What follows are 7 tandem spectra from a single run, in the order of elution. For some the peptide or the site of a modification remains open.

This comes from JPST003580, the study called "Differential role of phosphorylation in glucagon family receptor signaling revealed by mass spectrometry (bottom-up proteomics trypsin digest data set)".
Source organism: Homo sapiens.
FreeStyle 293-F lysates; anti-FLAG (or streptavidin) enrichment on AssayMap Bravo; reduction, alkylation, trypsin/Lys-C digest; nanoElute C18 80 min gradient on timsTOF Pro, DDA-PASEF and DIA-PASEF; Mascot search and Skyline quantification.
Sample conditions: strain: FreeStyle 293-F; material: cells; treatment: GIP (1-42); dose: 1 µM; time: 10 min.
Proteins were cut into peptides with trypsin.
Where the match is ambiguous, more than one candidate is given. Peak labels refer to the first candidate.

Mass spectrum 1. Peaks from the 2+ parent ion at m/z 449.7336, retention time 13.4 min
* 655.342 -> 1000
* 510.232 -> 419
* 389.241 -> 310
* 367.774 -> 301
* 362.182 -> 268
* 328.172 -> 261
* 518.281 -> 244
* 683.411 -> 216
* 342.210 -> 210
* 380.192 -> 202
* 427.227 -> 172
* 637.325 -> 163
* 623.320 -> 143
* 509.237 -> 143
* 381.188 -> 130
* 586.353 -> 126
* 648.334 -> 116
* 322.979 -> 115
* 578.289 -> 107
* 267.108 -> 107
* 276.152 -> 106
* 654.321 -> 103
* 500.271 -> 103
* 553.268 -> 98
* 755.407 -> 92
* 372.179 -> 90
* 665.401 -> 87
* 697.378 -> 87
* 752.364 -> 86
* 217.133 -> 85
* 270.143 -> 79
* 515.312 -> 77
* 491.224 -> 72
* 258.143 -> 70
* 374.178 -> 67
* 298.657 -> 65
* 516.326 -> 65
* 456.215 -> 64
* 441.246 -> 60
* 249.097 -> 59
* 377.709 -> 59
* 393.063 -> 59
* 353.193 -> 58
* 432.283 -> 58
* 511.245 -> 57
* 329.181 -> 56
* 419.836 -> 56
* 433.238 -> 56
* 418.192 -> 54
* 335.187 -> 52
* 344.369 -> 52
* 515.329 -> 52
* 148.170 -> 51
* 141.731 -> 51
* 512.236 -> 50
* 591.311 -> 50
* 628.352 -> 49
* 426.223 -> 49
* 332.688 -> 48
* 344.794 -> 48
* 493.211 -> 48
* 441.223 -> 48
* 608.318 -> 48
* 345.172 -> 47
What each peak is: y(2) (276.152); y(3) (389.241); y(4) (518.281); y(5) (655.342); y(5)++ (328.172); y(6)++ (377.709); b(3) (381.188); b(4) (510.232); b(5) (623.320); b(6) (752.364); y(2)-H2O (258.143); y(4)-H2O (500.271); y(5)-H2O (637.325); a(3) (353.193); p-NH3++ (441.223); int(HE-H2O) (249.097); int(HE) (267.108); int(HEL-H2O) (362.182); int(ELE) (372.179); int(HEL) (380.192); int(HELE) (509.237)
Peptide matches:
1) [Carbamidomethyl]-SVHELEK | 0.90
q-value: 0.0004

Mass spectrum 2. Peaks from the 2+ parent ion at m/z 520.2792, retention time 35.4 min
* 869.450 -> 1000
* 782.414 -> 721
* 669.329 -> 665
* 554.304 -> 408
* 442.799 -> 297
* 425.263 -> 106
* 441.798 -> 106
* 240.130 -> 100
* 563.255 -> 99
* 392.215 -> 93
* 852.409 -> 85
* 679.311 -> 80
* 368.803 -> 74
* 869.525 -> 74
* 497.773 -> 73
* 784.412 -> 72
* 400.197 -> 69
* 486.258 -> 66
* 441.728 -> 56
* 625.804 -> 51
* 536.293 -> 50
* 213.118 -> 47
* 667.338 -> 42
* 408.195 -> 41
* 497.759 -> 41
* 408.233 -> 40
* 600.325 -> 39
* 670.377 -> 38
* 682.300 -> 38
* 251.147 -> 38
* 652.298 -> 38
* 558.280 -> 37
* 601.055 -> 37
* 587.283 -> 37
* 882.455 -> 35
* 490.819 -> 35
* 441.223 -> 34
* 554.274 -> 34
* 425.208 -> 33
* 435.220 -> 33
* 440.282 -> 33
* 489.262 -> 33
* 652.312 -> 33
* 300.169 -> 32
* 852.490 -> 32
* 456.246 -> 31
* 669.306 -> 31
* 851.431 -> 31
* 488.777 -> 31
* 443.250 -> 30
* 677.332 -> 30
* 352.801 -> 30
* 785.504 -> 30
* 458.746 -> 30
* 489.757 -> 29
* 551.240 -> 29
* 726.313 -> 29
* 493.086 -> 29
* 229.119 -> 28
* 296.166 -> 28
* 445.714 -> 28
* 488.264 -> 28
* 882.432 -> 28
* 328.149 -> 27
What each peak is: none made
Peptide matches: none found

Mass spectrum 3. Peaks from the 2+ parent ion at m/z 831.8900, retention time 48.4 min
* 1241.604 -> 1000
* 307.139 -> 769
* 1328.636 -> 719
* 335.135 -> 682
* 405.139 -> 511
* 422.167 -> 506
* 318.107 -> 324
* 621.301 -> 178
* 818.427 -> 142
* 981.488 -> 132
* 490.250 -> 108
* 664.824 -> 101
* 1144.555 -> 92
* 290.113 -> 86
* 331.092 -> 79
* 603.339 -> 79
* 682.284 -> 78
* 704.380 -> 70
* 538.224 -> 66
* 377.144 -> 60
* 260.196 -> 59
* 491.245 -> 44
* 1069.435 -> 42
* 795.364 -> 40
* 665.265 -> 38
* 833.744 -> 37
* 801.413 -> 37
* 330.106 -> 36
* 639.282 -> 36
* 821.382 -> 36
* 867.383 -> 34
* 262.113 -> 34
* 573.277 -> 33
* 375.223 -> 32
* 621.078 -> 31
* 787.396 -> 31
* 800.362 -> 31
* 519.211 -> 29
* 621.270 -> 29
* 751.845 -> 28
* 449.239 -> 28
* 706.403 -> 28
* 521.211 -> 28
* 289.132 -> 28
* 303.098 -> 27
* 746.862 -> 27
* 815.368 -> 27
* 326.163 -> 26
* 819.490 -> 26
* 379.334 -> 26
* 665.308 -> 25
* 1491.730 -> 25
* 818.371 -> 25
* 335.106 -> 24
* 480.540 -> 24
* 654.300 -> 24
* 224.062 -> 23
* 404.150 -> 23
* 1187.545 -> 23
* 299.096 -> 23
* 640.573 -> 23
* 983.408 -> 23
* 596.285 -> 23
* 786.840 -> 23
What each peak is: y(2) (260.196); y(3) (375.223); y(4) (490.250); y(5) (603.339); y(6) (704.380); y(7) (818.427); y(8) (981.488); y(8)++ (491.245); y(9) (1144.555); y(10) (1241.604); y(10)++ (621.301); y(11) (1328.636); y(11)++ (664.824); b(2) (335.135); b(3) (422.167); b(4) (519.211); b(5) (682.284); b(2)-NH3 (318.107); b(3)-H2O (404.150); b(3)-NH3 (405.139); b(5)-NH3 (665.265); a(2) (307.139)
Peptide matches:
1) [Carbamidomethyl]-NYSPYYNTIDDLK | 0.50

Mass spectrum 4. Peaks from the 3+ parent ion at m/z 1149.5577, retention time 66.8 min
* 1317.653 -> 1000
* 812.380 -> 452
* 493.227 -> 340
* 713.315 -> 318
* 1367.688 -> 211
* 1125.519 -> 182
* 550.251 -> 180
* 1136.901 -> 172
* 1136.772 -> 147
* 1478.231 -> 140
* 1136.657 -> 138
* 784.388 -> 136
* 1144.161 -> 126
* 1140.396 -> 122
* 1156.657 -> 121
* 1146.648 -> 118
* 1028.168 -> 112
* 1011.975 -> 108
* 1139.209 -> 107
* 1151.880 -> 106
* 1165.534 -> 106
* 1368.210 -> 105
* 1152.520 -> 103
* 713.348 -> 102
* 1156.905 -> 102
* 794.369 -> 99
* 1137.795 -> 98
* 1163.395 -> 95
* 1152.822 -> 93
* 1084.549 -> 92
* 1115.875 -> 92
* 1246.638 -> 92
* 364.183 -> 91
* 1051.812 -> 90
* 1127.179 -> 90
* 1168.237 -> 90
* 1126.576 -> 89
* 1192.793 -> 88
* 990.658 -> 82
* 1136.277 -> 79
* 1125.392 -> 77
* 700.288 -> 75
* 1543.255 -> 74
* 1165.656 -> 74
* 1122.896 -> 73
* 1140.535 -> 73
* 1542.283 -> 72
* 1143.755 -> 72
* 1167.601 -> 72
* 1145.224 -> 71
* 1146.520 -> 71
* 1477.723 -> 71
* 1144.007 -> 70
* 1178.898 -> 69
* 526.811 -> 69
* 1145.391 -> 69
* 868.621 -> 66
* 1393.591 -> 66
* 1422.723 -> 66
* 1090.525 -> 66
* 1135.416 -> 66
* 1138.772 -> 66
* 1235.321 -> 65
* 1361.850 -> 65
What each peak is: y(11) (1246.638); y(25)++ (1317.653); y(29)+++ (1028.168); b(3) (364.183); b(4) (493.227); b(5) (550.251); b(6) (713.315); b(7) (812.380); b(7)-H2O (794.369); a(7) (784.388)
Peptide matches:
1) SYIEGYVPSQADVAVFEAVSSPPPADLC[Carbamidomethyl]HALR with an M+1 precursor | 0.45
2) SYIEGYVPSQ[Deamidated]ADVAVFEAVSSPPPADLC[Carbamidomethyl]HALR | 0.10

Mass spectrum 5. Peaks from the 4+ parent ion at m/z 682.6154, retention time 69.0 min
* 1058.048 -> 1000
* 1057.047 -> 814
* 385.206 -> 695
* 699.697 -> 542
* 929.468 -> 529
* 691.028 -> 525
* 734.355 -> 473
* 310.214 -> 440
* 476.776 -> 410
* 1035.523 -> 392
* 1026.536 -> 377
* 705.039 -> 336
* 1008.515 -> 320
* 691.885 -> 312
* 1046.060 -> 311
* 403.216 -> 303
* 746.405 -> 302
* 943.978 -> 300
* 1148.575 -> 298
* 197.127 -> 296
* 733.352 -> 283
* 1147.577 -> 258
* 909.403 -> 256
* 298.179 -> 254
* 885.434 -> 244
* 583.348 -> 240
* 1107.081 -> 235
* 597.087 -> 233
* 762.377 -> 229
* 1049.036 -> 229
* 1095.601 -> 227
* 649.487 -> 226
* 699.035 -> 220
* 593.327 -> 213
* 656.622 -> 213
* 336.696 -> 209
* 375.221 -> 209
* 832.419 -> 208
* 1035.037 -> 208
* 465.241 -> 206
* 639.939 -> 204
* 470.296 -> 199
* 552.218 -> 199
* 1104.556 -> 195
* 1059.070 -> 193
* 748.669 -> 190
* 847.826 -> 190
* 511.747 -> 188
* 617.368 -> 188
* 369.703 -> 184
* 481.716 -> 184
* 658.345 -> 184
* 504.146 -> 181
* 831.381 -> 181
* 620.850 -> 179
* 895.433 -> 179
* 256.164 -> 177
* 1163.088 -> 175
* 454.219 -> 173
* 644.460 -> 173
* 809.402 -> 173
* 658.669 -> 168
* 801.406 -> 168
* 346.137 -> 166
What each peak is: y(6) (733.352); y(7) (832.419); y(8) (929.468); y(8)++ (465.241); y(10) (1147.577); y(16)++ (895.433); y(18)++ (1008.515); y(19)++ (1057.047); y(19)+++ (705.039); b(4) (403.216); b(13)++ (691.885); b(4)-H2O (385.206); a(4) (375.221); int(LVP) (310.214); y(10) M+1 (1148.575)
Peptide matches:
1) STLTLVPLLGVHEVVFAPVTEEQAR plus a sodium ion in place of a proton (+21.982 Da), site not determined | 0.40

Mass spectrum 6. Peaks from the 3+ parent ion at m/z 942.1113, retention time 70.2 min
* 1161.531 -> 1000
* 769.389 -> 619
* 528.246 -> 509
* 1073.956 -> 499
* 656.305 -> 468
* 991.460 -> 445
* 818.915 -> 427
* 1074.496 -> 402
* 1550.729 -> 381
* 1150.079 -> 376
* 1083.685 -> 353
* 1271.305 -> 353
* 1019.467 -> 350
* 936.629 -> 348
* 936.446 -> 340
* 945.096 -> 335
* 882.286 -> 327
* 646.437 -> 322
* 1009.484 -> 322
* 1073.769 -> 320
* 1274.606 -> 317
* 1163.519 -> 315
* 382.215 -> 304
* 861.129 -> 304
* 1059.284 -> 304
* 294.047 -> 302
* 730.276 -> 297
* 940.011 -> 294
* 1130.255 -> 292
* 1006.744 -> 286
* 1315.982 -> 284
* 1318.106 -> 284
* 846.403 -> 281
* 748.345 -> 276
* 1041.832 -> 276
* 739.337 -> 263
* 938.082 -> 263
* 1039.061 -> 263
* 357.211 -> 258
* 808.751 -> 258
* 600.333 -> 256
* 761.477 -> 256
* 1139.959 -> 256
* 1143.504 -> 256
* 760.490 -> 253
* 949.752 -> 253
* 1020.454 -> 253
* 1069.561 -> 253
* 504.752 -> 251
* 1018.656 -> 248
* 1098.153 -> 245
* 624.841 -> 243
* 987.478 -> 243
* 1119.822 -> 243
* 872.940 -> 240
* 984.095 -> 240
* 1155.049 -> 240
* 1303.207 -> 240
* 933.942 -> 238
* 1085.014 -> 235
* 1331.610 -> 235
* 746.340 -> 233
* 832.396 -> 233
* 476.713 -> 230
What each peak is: y(4) (528.246); y(5) (656.305); y(6) (769.389); y(7) (987.478); y(8) (1074.496); y(9) (1161.531); y(10) (1274.606); y(17)++ (1019.467); b(3) (357.211); b(9) (991.460); b(14) (1550.729); b(15)++ (832.396); b(19)++ (1085.014); y(9)-H2O (1143.504); p-NH3+++ (936.446)
Peptide matches:
1) KIDLDSDGFLTESELSSW[Dioxidation]IQM[Oxidation]SFK | 0.40

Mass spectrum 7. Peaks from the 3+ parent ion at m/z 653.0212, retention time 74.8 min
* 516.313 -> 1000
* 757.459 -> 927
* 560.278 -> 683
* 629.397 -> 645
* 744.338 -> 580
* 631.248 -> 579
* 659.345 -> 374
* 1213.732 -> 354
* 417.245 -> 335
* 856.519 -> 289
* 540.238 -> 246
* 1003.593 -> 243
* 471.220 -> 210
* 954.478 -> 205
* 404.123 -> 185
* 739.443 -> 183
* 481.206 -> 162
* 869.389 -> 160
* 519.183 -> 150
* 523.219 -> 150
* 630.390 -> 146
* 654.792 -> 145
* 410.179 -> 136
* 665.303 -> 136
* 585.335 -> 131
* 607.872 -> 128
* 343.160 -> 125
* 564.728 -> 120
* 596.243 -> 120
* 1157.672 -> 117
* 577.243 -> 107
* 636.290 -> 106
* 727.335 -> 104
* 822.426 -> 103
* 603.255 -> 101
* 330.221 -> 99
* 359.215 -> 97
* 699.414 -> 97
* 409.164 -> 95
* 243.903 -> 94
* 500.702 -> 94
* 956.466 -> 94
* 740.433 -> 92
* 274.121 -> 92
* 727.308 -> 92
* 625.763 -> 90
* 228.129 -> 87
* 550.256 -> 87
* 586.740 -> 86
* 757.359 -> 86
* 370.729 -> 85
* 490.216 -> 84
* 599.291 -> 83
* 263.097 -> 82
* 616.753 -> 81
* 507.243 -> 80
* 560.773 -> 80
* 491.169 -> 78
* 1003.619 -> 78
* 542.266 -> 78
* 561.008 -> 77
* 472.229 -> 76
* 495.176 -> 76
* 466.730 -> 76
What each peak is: y(3) (417.245); y(4) (516.313); y(5) (629.397); y(6) (757.459); y(7) (856.519); y(8) (1003.593); y(10) (1213.732); b(3) (343.160); b(4) (471.220); b(5) (631.248); b(6) (744.338); b(8) (954.478); y(6)-H2O (739.443); y(6)-NH3 (740.433); b(6)-NH3 (727.308); a(5) (603.255); int(C[Carbamidomethyl]I) (274.121); int(DQC[Carbamidomethyl]) (404.123); int(PLFVQ) (585.335)
Peptide matches:
1) [Carbamidomethyl]-GIDQC[Carbamidomethyl]IPLFVQLVLER | 0.70